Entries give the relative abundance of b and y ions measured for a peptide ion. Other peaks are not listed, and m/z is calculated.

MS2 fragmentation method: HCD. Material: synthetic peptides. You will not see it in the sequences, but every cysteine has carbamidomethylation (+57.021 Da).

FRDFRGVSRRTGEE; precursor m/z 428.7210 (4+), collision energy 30
    148.060 : 2 <y1>
    210.106 : 1 <b3++>
    304.177 : 2 <b2>
    361.690 : 1 <b5++>
    374.537 : 1 <b9+++>
    382.871 : 3 <y10+++>
    417.707 : 1 <y7++>
    419.204 : 36 <b3>
    431.893 : 100 <y11+++>
    467.241 : 1 <y8++>
    470.236 : 1 <y12+++>
    479.260 : 1 <b12+++>
    483.251 : 1 <b8++>
    495.752 : 4 <y9++>
    522.275 : 1 <b13+++>
    591.273 : 1 <y5>

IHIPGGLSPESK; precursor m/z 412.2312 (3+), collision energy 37
    147.113 : 10 <y1>
    230.624 : 22 <y4++>
    231.147 : 1 <b4++>
    234.145 : 52 <y2>
    251.150 : 100 <b2>
    259.658 : 1 <b5++>
    274.140 : 2 <y5++>
    288.169 : 1 <b6++>
    363.187 : 11 <y3>
    364.234 : 82 <b3>
    460.240 : 42 <y4>
    518.309 : 2 <b5>
    547.272 : 18 <y5>
    575.330 : 23 <b6>
    688.414 : 3 <b7>
    717.378 : 1 <y7>
    774.399 : 1 <y8>

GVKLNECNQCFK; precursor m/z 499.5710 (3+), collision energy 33
    147.113 : 44 <y1>
    157.097 : 34 <b2>
    285.192 : 7 <b3>
    294.181 : 42 <y2>
    321.184 : 15 <b6++>
    398.276 : 25 <b4>
    428.676 : 7 <y6++>
    454.212 : 69 <y3>
    512.319 : 39 <b5>
    522.251 : 4 <b9++>
    582.270 : 39 <y4>
    641.362 : 37 <b6>
    670.808 : 70 <y10++>
    696.313 : 100 <y5>
    801.392 : 6 <b7>
    856.344 : 30 <y6>
    985.387 : 9 <y7>
    1043.494 : 3 <b9>
    1099.430 : 13 <y8>
    1212.514 : 6 <y9>

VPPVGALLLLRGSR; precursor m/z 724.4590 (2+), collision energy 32
    175.119 : 7 <y1>
    197.128 : 14 <b2>
    294.181 : 6 <b3>
    319.172 : 4 <y3>
    393.250 : 2 <b4>
    450.271 : 1 <b5>
    475.274 : 1 <y4>
    499.827 : 1 <y9++>
    521.308 : 1 <b6>
    528.338 : 1 <y10++>
    588.358 : 2 <y5>
    626.398 : 18 <y12++>
    634.392 : 2 <b7>
    674.925 : 100 <y13++>
    701.442 : 2 <y6>
    747.476 : 1 <b8>
    814.526 : 3 <y7>
    927.610 : 2 <y8>
    998.647 : 2 <y9>
    1055.668 : 4 <y10>
    1129.746 : 1 <b11>
    1154.737 : 2 <y11>
    1251.790 : 22 <y12>
    1273.799 : 3 <b13>

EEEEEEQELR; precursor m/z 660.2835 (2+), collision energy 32
    175.119 : 34 <y1>
    259.092 : 67 <b2>
    288.203 : 52 <y2>
    388.135 : 14 <b3>
    417.246 : 38 <y3>
    545.304 : 60 <y4>
    674.347 : 88 <y5>
    803.389 : 100 <y6>
    932.432 : 75 <y7>
    1061.475 : 80 <y8>
    1190.517 : 5 <y9>

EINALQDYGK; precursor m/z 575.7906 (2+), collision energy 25
    147.113 : 20 <y1>
    204.134 : 19 <y2>
    243.134 : 27 <b2>
    357.177 : 15 <b3>
    367.198 : 18 <y3>
    428.214 : 11 <b4>
    454.727 : 36 <y8++>
    482.225 : 65 <y4>
    511.269 : 17 <y9++>
    541.298 : 9 <b5>
    610.283 : 78 <y5>
    723.367 : 100 <y6>
    794.404 : 48 <y7>
    908.447 : 99 <y8>

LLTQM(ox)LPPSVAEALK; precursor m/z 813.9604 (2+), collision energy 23
    147.113 : 2 <y1>
    227.175 : 5 <b2>
    456.263 : 4 <y9++>
    531.314 : 5 <y5>
    603.317 : 8 <b5>
    650.352 : 3 <y12++>
    700.876 : 13 <y13++>
    716.401 : 16 <b6>
    757.418 : 3 <y14++>
    814.467 : 100 <y8>
    911.520 : 85 <y9>
    1024.604 : 11 <y10>
    1171.639 : 9 <y11>

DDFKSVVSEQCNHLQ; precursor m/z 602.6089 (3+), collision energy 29
    147.076 : 100 <y1>
    231.061 : 5 <b2>
    260.160 : 7 <y2>
    336.150 : 2 <y5++>
    378.130 : 2 <b3>
    397.219 : 5 <y3>
    400.179 : 5 <y6++>
    439.716 : 1 <b8++>
    508.217 : 2 <y8++>
    593.257 : 4 <b5>
    671.293 : 22 <y5>
    692.325 : 16 <b6>
    791.393 : 10 <b7>
    799.352 : 12 <y6>
    878.425 : 3 <b8>
    928.394 : 3 <y7>
    1007.468 : 2 <b9>
    1015.426 : 8 <y8>

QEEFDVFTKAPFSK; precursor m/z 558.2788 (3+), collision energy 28
    147.113 : 25 <y1>
    234.145 : 10 <y2>
    258.108 : 18 <b2>
    387.151 : 9 <b3>
    389.727 : 7 <y7++>
    463.261 : 19 <y8++>
    478.266 : 24 <y4>
    512.795 : 23 <y9++>
    549.303 : 28 <y5>
    570.308 : 41 <y10++>
    598.285 : 5 <b10++>
    643.843 : 81 <y11++>
    677.398 : 14 <y6>
    708.364 : 100 <y12++>
    772.885 : 47 <y13++>
    778.446 : 20 <y7>
    925.514 : 23 <y8>
    1139.609 : 5 <y10>

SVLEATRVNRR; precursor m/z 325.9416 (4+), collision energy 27
    175.119 : 44 <y1>
    187.108 : 12 <b2>
    272.669 : 2 <y4++>
    291.511 : 11 <y7+++>
    334.525 : 11 <y8+++>
    372.220 : 95 <y9+++>
    401.244 : 3 <y6++>
    428.748 : 10 <b8++>
    436.762 : 65 <y7++>
    501.284 : 100 <y8++>
    557.826 : 11 <y9++>

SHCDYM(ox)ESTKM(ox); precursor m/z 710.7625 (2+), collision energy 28
    166.053 : 14 <y1>
    225.098 : 100 <b2>
    294.148 : 17 <y2>
    385.129 : 16 <b3>
    395.196 : 10 <y3>
    405.631 : 2 <b6++>
    482.228 : 12 <y4>
    500.156 : 13 <b4>
    611.271 : 4 <y5>
    663.219 : 7 <b5>
    667.247 : 12 <y10++>
    758.306 : 2 <y6>
    810.255 : 8 <b6>
    921.369 : 6 <y7>
    939.297 : 10 <b7>
    1026.329 : 5 <b8>
    1036.396 : 9 <y8>
    1127.377 : 9 <b9>
    1196.427 : 33 <y9>
    1255.472 : 5 <b10>

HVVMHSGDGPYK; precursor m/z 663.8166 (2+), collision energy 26
    237.135 : 94 <b2>
    336.203 : 23 <b3>
    464.250 : 31 <y4>
    595.287 : 22 <y11++>
    860.390 : 21 <y8>
    863.383 : 31 <b8>
    991.430 : 19 <y9>
    1090.499 : 100 <y10>

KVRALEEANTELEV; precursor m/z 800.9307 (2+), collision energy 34
    118.086 : 13 <y1>
    247.129 : 15 <y2>
    360.213 : 10 <y3>
    384.272 : 11 <b3>
    413.743 : 9 <b7++>
    449.261 : 29 <b8++>
    455.309 : 4 <b4>
    489.255 : 4 <y4>
    506.283 : 59 <b9++>
    556.807 : 66 <b10++>
    568.393 : 22 <b5>
    590.303 : 14 <y5>
    621.328 : 100 <b11++>
    677.870 : 32 <b12++>
    697.436 : 43 <b6>
    742.391 : 15 <b13++>
    826.478 : 62 <b7>
    897.515 : 57 <b8>
    1011.558 : 64 <b9>
    1112.606 : 19 <b10>
    1241.648 : 94 <b11>
    1354.733 : 12 <b12>

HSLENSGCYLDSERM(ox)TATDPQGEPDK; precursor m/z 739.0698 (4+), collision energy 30
    147.113 : 13 <y1>
    225.098 : 11 <b2>
    262.140 : 2 <y2>
    334.654 : 6 <b6++>
    338.182 : 4 <b3>
    359.193 : 43 <y3>
    363.164 : 10 <b7++>
    385.688 : 48 <y7++>
    443.180 : 3 <b8++>
    467.225 : 12 <b4>
    488.235 : 2 <y4>
    545.257 : 17 <y5>
    581.268 : 15 <b5>
    668.300 : 14 <b6>
    673.315 : 5 <y6>
    690.295 : 3 <b18+++>
    690.309 : 3 <y18+++>
    725.321 : 29 <b7>
    731.336 : 4 <y13++>
    770.368 : 100 <y7>
    824.855 : 3 <b14++>
    839.373 : 15 <y15++>
    885.352 : 60 <b8>
    896.886 : 49 <y16++>
    953.428 : 39 <y17++>
    984.415 : 6 <b17++>
    986.443 : 20 <y9>
    1034.939 : 30 <b18++>
    1034.960 : 30 <y18++>
    1048.415 : 30 <b9>
    1092.452 : 13 <b19++>